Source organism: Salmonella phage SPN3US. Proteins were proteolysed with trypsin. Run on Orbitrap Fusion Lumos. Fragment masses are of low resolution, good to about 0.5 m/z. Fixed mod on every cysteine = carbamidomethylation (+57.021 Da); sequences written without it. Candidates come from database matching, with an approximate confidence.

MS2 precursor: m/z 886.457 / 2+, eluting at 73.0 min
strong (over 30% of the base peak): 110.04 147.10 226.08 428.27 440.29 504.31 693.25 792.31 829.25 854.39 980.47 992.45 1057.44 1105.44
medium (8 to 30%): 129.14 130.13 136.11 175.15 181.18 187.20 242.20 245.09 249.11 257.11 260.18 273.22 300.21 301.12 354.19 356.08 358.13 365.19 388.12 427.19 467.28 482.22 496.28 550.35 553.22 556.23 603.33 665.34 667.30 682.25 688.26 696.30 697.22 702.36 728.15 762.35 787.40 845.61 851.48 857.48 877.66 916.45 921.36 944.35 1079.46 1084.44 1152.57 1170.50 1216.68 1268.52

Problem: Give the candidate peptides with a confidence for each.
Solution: DALQQHVEALYPM(ox)LK
Match confidence: very high
Other contenders: none

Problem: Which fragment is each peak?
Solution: 504.31: y4; 428.27: b4; 829.25: y14 2+; 1105.44: b10; 110.04: Imm-H; 693.25: b6; 992.45: b9; 980.47: y8; 147.10: y1; 792.31: b7; 300.21: b3; 877.66: p-H2O 2+; 136.11: Imm-Y; 129.14: y1-H2O; 187.20: b2; 921.36: b8; 667.30: y5; 260.18: y2; 1268.52: b11; 665.34: a6; 242.20: y2-H2O; 762.35: y6-H2O; 1216.68: y10; 1079.46: y9; 556.23: b5; 851.48: y7

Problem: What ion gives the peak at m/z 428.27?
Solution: What appears at m/z 428.27 is b4, namely the first 4 residues (DALQ), charge 1+.

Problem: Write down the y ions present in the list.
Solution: y1, y2, y4, y5, y7, y8, y9, y10 and y14.

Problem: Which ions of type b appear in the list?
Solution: b2, b3, b4, b5, b6, b7, b8, b9, b10 and b11.